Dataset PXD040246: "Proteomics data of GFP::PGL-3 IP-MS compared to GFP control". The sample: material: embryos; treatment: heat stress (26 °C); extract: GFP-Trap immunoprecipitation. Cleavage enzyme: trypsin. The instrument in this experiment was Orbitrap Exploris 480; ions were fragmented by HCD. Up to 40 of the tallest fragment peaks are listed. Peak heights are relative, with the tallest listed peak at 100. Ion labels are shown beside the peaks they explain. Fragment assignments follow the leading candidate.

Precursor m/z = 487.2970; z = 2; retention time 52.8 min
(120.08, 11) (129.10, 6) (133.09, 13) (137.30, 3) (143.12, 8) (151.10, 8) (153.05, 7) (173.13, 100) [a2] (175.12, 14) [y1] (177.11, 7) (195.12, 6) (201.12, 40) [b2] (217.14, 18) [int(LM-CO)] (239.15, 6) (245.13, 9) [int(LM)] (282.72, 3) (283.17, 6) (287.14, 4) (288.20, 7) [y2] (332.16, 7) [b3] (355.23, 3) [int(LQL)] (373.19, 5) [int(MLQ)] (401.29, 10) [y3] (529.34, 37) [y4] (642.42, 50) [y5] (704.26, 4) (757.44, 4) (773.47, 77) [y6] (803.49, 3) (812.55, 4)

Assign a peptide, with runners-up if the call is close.
SLMLQLLR (confidence 0.99)